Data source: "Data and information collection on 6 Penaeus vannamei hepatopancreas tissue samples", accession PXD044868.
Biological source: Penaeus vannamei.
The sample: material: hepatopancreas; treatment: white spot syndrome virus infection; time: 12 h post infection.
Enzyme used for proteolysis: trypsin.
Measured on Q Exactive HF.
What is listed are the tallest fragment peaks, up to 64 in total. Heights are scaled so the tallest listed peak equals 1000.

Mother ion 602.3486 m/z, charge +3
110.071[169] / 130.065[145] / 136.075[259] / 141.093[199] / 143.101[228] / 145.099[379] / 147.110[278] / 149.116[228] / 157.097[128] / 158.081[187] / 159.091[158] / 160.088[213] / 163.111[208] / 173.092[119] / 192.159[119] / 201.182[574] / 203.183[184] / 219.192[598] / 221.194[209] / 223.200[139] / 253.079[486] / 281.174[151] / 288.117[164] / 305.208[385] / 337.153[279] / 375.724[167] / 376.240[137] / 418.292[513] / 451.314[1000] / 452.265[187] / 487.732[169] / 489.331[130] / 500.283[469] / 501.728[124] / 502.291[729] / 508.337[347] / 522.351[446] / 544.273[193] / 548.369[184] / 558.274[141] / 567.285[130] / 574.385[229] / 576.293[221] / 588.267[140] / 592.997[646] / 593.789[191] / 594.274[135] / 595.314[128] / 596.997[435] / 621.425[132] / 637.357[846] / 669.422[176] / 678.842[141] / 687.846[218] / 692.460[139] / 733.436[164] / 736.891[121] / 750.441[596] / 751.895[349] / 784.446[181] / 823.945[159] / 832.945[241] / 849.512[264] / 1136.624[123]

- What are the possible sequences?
  * (+304.21)-FGQLVTADFAK(+304.21) - firm

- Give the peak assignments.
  [(288.117, "int(TAD)"), (305.208, "cleaved tag"), (451.314, "y1"), (522.351, "y2"), (637.357, "b3"), (669.422, "y3"), (750.441, "b4"), (784.446, "y4"), (849.512, "b5"), (1136.624, "b8")]

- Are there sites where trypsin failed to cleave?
  Zero.